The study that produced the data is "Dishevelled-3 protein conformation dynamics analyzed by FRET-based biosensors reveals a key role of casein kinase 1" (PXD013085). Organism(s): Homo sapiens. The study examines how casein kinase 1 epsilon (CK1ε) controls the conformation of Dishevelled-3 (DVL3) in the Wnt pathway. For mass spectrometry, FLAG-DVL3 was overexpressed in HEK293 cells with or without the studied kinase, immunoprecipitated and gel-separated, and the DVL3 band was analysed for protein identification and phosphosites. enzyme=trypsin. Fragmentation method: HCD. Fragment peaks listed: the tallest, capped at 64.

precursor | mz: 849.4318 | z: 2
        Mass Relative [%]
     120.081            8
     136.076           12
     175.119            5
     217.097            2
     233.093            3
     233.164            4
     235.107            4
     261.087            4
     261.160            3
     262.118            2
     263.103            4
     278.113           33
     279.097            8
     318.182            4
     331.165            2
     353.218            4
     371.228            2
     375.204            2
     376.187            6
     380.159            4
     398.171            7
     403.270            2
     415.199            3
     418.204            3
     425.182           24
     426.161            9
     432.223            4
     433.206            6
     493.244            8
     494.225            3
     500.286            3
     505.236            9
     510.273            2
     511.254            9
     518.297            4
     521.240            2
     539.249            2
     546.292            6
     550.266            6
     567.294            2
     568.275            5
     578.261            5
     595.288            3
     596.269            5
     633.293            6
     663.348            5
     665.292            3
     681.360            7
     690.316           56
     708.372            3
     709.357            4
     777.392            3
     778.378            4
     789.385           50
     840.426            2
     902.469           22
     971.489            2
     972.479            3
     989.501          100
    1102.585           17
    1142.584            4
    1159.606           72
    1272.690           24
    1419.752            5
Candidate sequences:
1. YNFLGISIVGQSNER at M+1 - weak
2. YN(+0.98)FLGISIVGQSNER - very weak
A deamidated peptide is hard to tell from a heavier isotope of the unmodified one.
Assignments for the first candidate: {"y1": 175.119, "y3": 418.204, "y4": 505.236, "y5": 633.293, "y6": 690.316, "y7": 789.385, "y8": 902.469, "y9": 989.501, "y10": 1102.585, "y11": 1159.606, "y12": 1272.690, "y13": 1419.752, "b2": 278.113, "b3": 425.182, "b5": 595.288, "b6": 708.372, "y9-H2O": 971.489, "y9-NH3": 972.479, "y11-NH3": 1142.584, "b2-NH3": 261.087, "b4-NH3": 521.240, "b5-NH3": 578.261, "b7-H2O": 777.392, "b7-NH3": 778.378, "a5": 567.294, "precursor-NH3^2+": 840.426, "internal FL-CO": 233.164, "internal FL": 261.160, "internal NF": 262.118, "internal FLG": 318.182, "internal LGIS": 371.228, "internal NFL": 375.204, "internal NFLG": 432.223, "imm. F": 120.081, "imm. Y": 136.076}